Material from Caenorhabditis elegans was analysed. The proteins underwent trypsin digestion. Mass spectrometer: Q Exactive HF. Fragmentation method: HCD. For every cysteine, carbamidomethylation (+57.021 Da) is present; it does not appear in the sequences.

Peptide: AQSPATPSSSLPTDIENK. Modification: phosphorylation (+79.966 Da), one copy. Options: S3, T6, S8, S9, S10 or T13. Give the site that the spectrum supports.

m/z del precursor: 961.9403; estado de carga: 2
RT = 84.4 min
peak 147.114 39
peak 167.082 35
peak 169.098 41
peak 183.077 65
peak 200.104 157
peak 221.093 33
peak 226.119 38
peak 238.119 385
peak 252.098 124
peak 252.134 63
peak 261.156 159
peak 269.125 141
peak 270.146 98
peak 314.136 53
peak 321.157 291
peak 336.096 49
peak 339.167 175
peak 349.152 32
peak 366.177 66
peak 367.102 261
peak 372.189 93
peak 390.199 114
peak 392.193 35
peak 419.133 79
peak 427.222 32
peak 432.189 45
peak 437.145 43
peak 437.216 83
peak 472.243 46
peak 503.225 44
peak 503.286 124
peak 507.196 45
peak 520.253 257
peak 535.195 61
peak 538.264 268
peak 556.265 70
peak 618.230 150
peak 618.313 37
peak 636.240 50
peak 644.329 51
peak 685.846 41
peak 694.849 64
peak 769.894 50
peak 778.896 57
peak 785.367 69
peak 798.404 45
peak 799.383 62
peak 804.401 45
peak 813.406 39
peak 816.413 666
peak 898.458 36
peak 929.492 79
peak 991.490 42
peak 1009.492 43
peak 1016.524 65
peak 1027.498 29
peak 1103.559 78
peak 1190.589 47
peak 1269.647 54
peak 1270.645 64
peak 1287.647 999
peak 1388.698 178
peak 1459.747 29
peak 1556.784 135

The modified residue is S3: AQS[+79.9663]PATPSSSLPTDIENK. S3 accounts for b3 at 367.102, y13 at 1388.698 and y15 at 1556.784, which T6 cannot do. What is seen for b3 at 367.102, y12 at 1287.647 and y13 at 1388.698 fits S3 and does not fit S8. Placement on S3 fits b3 at 367.102, y12 at 1287.647 and y13 at 1388.698; placement on S9 does not.

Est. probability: 99%
Matched peaks: y1 at 147.114, PA internal at 169.098, b2-NH3 at 183.077, b2 at 200.104, PAT-H2O internal at 252.134, y2 at 261.156, b3-H3PO4 at 269.125, PAT internal at 270.146, PTD internal at 314.136, S[+79.9663]PA internal at 336.096, b4-H3PO4 at 366.177, b3 at 367.102, y3-H2O at 372.189, y3 at 390.199, LPTD internal at 427.222, S[+79.9663]PAT internal at 437.145, b5-H3PO4 at 437.216, PSSSL internal at 472.243, y4 at 503.286, a5 at 507.196, b5 at 535.195, b6-H3PO4 at 538.264, PTDIE internal at 556.265, b6-H2O at 618.230, y5 at 618.313, b6 at 636.240, y12++ at 644.329, y13-H2O++ at 685.846, y13++ at 694.849, y15-H2O++ at 769.894, y15++ at 778.896, y7-H2O at 798.404, y7-NH3 at 799.383, y16-H3PO4++ at 813.406, y7 at 816.413, y8 at 929.492, b11-H3PO4 at 1009.492, y9 at 1016.524, y10 at 1103.559, y11 at 1190.589, y12-H2O at 1269.647, y12-H2O 13C at 1270.645, y12 at 1287.647, y13 at 1388.698, y14 at 1459.747, y15 at 1556.784